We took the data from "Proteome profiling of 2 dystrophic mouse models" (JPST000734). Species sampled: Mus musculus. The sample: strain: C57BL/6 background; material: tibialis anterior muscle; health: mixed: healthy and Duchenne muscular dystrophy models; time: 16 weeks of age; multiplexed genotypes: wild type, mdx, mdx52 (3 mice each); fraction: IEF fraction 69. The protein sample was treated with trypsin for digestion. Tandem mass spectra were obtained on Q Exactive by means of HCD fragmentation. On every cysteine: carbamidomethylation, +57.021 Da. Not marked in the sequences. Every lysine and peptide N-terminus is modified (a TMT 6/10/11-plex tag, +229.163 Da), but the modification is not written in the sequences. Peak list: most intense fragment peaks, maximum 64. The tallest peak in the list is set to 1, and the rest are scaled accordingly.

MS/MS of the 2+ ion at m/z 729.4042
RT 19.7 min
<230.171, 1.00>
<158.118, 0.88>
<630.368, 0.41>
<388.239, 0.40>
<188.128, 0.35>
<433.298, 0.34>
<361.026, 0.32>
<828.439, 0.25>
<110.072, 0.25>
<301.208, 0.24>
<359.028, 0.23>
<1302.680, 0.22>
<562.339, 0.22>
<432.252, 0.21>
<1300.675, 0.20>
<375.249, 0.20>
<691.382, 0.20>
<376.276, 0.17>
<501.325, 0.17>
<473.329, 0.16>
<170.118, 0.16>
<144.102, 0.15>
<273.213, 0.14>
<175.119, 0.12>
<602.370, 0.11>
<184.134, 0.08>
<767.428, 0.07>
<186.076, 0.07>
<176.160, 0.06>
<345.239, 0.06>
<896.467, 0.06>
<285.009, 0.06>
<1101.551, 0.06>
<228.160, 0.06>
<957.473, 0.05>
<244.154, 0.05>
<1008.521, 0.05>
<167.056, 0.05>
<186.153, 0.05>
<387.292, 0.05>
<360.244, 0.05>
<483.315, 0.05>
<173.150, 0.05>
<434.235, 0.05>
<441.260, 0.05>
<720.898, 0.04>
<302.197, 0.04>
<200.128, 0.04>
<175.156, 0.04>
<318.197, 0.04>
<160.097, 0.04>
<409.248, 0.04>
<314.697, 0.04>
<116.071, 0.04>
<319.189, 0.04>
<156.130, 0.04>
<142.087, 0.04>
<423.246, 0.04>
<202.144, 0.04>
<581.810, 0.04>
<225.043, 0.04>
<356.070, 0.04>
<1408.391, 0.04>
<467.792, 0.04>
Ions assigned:
376.276: y1
433.298: y2
562.339: y3
691.382: y4
828.439: y5
957.473: y6
301.208: b1
388.239: b2
501.325: b3
630.368: b4
767.428: b5
896.467: b6
483.315: b3-H2O
273.213: a1
360.244: a2
473.329: a3
602.370: a4
720.898: precursor-NH3++
110.072: imm. H
230.171: whole tag
Likeliest peptide: ASLEHEEGK
Confidence: firm, 99%
Could also be: -
Calculated mass: 1456.7928 Da; Precursor error: +0.8 ppm; Share of listed intensity explained: 49%; Bond coverage: 8 of 8; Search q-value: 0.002; Observed mass: 1456.794 Da; Cleavage: one end was not made by the enzyme